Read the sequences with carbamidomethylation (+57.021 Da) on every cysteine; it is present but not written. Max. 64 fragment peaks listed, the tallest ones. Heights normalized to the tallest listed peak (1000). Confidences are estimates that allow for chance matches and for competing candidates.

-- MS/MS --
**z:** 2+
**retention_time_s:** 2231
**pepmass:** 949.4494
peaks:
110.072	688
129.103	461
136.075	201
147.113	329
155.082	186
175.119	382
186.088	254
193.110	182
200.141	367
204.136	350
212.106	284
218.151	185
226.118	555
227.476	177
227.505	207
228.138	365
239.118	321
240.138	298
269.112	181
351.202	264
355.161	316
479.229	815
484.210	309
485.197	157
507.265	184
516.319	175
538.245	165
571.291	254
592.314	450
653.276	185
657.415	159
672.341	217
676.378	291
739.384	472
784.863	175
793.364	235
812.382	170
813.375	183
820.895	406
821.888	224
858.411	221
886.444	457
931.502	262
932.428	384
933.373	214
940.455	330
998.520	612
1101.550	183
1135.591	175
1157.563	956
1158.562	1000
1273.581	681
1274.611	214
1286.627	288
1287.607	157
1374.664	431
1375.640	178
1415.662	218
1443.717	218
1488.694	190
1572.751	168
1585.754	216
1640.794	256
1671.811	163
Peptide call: EKPQEEPTTWTGYFGK
ID confidence: high, 99%
Chemical formula: C87H124N20O28
Calculated mass: 1896.8894 Da
Explained intensity: 34%
Cleavages seen: 10 of 15
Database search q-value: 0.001
From protein: WD repeat domain phosphoinositide-interacting protein 2 (WIPI2, A0AAA9T7B5)
Residues: 283-298
Organism: Bos taurus
Observed mass: 1896.884 Da
Order not fixed by the main ion series: E1-K2, P3-Q4, P7-T9, G12-Y13
Fragment assignments:
y1-H2O	129.103
immonium Y	136.075
y1	147.113
y2	204.136
b2-H2O	240.138
y3	351.202
internal PQE	355.161
internal PQEE	484.210
y5	571.291
y6	672.341
y14-NH3++	812.382
y14++	820.895
y7	858.411
precursor-H2O++	940.455
y10	1157.563
y10 iso1	1158.562
y11	1286.627
y12	1415.662
y14	1640.794

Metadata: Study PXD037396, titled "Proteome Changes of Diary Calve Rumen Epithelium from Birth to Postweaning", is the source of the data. The analysed material came from Bos taurus. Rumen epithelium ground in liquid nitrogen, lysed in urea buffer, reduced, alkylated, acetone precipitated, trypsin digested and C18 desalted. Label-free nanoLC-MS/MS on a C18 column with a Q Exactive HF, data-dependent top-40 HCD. Sample details: strain: Holstein; material: rumen epithelium. Proteins were proteolysed with trypsin. Fragmentation was carried out by HCD, with Q Exactive HF as the instrument.